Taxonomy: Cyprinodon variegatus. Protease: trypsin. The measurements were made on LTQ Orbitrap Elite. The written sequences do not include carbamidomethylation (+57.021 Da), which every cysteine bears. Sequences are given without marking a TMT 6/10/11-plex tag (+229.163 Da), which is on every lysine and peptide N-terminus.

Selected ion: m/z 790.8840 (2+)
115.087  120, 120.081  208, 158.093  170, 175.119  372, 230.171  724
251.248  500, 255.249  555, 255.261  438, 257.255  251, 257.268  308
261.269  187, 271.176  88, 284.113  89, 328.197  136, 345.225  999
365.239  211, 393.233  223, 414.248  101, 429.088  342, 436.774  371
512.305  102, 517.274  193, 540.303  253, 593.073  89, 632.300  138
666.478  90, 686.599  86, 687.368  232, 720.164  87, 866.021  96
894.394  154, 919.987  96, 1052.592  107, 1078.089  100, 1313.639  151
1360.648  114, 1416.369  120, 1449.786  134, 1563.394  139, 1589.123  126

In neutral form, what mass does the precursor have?
1579.753 Da. Working: subtract the proton mass 1.00728 from the m/z, then multiply by 2.

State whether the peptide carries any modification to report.
Yes: deamidation on N8.

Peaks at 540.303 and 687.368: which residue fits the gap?
The gap is 147.065, which matches phenylalanine (F), residue mass 147.068.

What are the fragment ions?
175.119 -> y1 | 345.225 -> y3 | 517.274 -> y5 | 632.300 -> y6 | 894.394 -> y8 | 393.233 -> b1 | 540.303 -> b2 | 687.368 -> b3 | 158.093 -> y1-NH3 | 271.176 -> y2-NH3 | 328.197 -> y3-NH3 | 365.239 -> a1 | 512.305 -> a2 | 120.081 -> imm(F) | 230.171 -> tag ion

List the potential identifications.
YFFFDDGN(deam)GLR - high

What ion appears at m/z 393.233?
The annotation at m/z 393.233 is b1, which stands for the first residue (Y), charge 1+.

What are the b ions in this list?
b1, b2 and b3.